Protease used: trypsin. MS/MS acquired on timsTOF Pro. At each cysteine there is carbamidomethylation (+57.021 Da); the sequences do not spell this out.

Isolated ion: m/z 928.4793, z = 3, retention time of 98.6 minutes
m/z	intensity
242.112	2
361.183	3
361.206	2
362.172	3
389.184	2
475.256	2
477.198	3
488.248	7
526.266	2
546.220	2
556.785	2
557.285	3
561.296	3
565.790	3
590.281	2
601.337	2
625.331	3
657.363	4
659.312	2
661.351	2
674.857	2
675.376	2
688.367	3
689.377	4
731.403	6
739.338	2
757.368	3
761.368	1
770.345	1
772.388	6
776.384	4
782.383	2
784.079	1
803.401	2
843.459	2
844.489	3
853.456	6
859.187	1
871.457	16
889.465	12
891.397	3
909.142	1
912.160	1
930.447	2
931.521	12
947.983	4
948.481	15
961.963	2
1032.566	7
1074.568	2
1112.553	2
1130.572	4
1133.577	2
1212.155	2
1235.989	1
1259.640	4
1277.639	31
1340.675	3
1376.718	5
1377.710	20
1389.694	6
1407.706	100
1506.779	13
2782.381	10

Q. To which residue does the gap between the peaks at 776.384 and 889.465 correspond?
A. The spacing of 113.081 matches leucine or isoleucine (L/I), whose residue mass is 113.084.

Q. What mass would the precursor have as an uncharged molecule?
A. 2782.416 Da; that is (m/z − 1.00728) times 3.

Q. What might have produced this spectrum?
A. M(ox)TILDVSLPSGFVPDYTSLNELLSR [high]

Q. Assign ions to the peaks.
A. {"1407.706": "y12", "1277.639": "b12", "871.457": "b8-18", "1506.779": "y13", "889.465": "b8", "931.521": "y8", "1032.566": "y9", "488.248": "internal-PSGFV", "1389.694": "y12-18", "731.403": "y6", "1376.718": "b13", "947.983": "y17(2+)", "776.384": "b7", "1130.572": "b11", "1259.640": "b12-18", "362.172": "b3", "477.198": "internal-PDYT", "844.489": "y7", "475.256": "b4", "389.184": "internal-PSGF", "590.281": "b5", "242.112": "internal-PSG", "1112.553": "b11-18"}

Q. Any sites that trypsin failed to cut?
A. No missed cleavages.

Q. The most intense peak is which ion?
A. m/z: 1407.706 | Ion: y12 | Description: the last 12 residues (PDYTSLNELLSR), charge 1+

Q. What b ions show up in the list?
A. b3, b4, b5, b7, b8, b11, b12 and b13.

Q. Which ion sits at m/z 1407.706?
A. m/z 1407.706: y12, the last 12 residues (PDYTSLNELLSR), charge 1+.